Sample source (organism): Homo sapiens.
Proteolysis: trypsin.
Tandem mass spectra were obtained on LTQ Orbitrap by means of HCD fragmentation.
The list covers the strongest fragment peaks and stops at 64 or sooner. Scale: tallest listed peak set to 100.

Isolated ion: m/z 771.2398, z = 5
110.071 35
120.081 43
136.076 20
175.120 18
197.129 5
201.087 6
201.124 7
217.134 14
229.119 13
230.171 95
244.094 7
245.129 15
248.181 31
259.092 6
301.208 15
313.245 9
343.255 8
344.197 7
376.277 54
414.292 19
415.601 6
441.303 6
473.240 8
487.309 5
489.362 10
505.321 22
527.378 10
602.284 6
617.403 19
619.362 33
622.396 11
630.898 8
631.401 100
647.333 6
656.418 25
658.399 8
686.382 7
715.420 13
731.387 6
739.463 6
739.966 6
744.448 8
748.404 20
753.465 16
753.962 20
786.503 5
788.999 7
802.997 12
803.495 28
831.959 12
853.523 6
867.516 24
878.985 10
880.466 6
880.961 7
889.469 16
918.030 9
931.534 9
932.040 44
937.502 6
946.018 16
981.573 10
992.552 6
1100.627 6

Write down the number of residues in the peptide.
It has 25 residues.

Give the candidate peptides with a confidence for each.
{"[TMT6plex]-ALIEFTK[TMT6plex]PFVEEVIDNK[TMT6plex]ENSLENEK[TMT6plex]": "99%"}

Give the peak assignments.
y1	376.277
y2	505.321
y3	619.362
y4	748.404
y10++	831.959
y11++	889.469
y12++	946.018
b1	301.208
b2	414.292
b3	527.378
b4	656.418
b5	803.495
b7++	631.401
b9++	753.465
b10++	802.997
b11++	867.516
b12++	932.040
b13++	981.573
y2-H2O	487.309
y4-NH3	731.387
y11-H2O++	880.466
y11-NH3++	880.961
y12-NH3++	937.502
b7-H2O++	622.396
SL internal	201.124
PF-CO internal	217.134
VE internal	229.119
EN internal	244.094
PF internal	245.129
EE internal	259.092
PFV internal	344.197
PFVE internal	473.240
PFVEE internal	602.284
F immonium	120.081
tag ion	230.171
b9++ 13C	753.962

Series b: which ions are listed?
b1, b2, b3, b4, b5, b7, b9, b10, b11, b12 and b13.

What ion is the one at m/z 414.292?
m/z 414.292 is b2: the first 2 residues (AL), charge 1+.